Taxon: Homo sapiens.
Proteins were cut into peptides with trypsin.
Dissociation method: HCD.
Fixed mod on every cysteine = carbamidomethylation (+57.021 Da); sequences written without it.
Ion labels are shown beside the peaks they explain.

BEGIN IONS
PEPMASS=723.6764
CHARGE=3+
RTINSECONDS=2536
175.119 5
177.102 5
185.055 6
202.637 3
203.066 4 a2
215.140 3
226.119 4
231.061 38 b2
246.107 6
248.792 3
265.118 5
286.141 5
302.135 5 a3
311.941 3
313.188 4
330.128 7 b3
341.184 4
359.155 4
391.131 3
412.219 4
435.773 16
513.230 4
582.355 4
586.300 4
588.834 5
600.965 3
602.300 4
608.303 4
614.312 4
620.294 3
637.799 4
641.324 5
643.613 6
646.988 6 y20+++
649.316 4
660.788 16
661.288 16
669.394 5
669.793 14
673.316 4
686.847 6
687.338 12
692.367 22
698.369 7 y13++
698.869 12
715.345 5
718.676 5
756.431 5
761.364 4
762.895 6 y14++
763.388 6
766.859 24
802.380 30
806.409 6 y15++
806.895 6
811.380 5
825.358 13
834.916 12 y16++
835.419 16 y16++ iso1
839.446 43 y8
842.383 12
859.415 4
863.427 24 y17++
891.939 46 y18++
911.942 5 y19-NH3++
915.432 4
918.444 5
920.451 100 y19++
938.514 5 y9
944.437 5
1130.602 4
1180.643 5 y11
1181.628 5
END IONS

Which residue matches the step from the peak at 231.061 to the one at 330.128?
Delta = 99.067; match: valine (V) (residue mass 99.068).

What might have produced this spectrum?
N[Deamidated]DVGGGGSESQELVPRPGGNNK (high)